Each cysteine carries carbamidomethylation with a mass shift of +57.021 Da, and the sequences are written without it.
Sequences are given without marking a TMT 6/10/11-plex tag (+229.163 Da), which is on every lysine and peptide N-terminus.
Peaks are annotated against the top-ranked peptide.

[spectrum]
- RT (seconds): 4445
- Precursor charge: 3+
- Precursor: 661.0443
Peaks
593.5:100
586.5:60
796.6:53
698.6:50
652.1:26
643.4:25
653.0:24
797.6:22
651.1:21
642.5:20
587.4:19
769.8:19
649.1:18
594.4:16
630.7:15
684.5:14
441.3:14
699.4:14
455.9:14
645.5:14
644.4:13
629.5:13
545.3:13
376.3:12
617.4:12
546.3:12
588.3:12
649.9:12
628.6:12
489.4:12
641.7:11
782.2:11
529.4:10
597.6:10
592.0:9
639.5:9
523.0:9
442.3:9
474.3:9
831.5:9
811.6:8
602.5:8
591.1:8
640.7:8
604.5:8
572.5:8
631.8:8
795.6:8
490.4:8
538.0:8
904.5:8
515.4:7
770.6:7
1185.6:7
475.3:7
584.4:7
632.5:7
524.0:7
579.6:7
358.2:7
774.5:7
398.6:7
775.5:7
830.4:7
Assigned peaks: 358.2 = y1-H2O, 376.3 = y1, 455.9 = b6²⁺, 474.3 = b2, 489.4 = y2, 529.4 = b7²⁺, 584.4 = b8-H2O²⁺, 586.5 = y3, 593.5 = b8²⁺, 629.5 = y9²⁺, 641.7 = b9²⁺, 698.6 = b10²⁺, 795.6 = b5, 796.6 = y5, 797.6 = y5 M+1, 1185.6 = b8
Peptide call: DEIHADFQPLPIK
Confidence: 99%
Modifications: only the fixed ones
Chemical formula: C86[13C]8H147N19[15N]2O25
Backbone bonds with an ion: 10 of 12
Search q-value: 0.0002
Organism: Synechococcus elongatus

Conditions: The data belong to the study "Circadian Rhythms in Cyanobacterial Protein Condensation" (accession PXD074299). The sample material stems from Synechococcus elongatus PCC 7942 = FACHB-805. Conditions of this sample: strain: PCC 7942; time: dawn; extract: soluble supernatant fraction. Digestion enzyme: trypsin. Spectra were acquired by CID fragmentation; the instrument was Orbitrap Fusion Lumos. Fragment m/z values are accurate only to about 0.5.